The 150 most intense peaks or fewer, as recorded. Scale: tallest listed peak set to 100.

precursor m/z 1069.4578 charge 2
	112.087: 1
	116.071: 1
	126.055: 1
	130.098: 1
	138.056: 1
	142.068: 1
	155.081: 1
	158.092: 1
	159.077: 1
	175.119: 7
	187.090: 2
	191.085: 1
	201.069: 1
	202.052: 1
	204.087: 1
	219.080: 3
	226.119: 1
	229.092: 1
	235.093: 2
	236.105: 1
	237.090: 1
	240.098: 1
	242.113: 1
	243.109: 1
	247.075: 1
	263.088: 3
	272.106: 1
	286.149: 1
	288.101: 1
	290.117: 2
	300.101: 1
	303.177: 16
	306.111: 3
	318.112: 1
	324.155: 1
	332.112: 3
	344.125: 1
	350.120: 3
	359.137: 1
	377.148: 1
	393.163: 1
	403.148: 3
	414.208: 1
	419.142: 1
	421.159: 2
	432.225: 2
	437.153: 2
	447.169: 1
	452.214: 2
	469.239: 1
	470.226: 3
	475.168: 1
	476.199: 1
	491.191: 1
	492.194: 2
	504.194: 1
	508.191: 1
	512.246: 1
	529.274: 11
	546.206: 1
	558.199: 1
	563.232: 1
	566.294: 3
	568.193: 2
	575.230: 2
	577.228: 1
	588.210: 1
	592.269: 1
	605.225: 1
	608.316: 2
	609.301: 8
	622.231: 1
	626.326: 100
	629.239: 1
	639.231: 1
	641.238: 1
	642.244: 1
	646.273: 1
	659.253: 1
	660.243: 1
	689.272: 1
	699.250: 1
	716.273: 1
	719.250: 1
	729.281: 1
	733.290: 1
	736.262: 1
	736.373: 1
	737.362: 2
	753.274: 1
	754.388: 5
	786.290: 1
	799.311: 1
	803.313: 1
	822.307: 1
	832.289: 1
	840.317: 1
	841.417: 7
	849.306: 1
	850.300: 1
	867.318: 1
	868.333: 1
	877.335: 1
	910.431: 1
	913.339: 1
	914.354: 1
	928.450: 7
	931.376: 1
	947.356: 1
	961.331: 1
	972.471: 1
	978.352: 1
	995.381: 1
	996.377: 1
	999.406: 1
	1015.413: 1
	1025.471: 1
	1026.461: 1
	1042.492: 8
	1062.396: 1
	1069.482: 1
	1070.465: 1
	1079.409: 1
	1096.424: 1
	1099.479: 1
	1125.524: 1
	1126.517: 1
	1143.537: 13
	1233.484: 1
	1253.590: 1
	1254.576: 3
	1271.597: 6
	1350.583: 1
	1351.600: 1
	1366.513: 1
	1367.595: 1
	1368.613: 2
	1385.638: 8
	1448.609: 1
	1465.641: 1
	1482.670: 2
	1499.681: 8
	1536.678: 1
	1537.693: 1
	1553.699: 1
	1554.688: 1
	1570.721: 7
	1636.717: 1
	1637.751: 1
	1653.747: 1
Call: MMSAM[+15.9949]ANNQTNSSQPPEQR, 0.99
Calculated monoisotopic mass: 2136.8987 Da
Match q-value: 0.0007
Residues whose order the peaks leave open: none
Annotated peaks: 626.33: y5; 303.18: y2; 1143.54: y10; 529.27: y4; 1499.68: y13; 1042.49: y9; 609.30: y5-NH3; 1385.64: y12; 928.45: y8; 1570.72: y14; 175.12: y1; 841.42: y7; 1271.60: y11; 754.39: y6; 219.08: internal MS; 403.15: b4-H2O; 1254.58: y11-NH3; 332.11: b3-H2O; 263.09: b2; 350.12: b3; 306.11: internal SAM[+15.9949]; 235.09: a2; 1482.67: y13-NH3; 737.36: y6-NH3; 437.15: internal MSAM[+15.9949]; 1368.61: y12-NH3; 575.23: b6-CH4SO; 608.32: y5-H2O; 452.21: internal QPPE; 568.19: b5; 432.23: y3; 421.16: b4; 290.12: internal MSA; 1126.52: y10-NH3; 377.15: internal SAM[+15.9949]A; 1653.75: y15-CH4SO; 639.23: b6; 1025.47: y9-NH3; 272.11: internal MSA-H2O; 978.35: b9-NH3; 504.19: b5-CH4SO; 286.15: y2-NH3; 288.10: internal SAM[+15.9949]-H2O; 1553.70: y14-NH3; 447.17: internal M[+15.9949]ANN; 414.21: y3-H2O; 689.27: b7-CH4SO; 867.32: b8; 1554.69: y14-NH3 iso1; 753.27: b7; 736.37: y6-H2O; 243.11: internal NQ; 324.16: internal PPE; 931.38: b9-CH4SO; 1253.59: y11-H2O; 191.09: internal MS-CO; 803.31: b8-CH4SO; 158.09: y1-NH3; 995.38: b9; 1125.52: y10-H2O; 159.08: internal SA; 868.33: b8 iso1; 512.25: y4-NH3; 226.12: internal QP; 112.09: immonium R-NH3; 393.16: a4; 1026.46: y9-NH3 iso1; 910.43: y8-H2O; 1233.48: b12-CH4SO; 849.31: b8-H2O; 1096.42: b10; 229.09: internal NN; 201.07: internal MS-H2O; 1366.51: b13-H2O

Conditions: Organisms in this study: Spodoptera frugiperda and Trichoplusia ni. Experimental condition: strain: Sf21; material: cells; extract: tryptic peptides, high pH reversed-phase prefractionated; method: MaxQuant Andromeda peak list, HCD FTMS. Cleavage enzyme: trypsin. Fragment peaks have been charge-reduced to 1+ wherever their charge could be determined.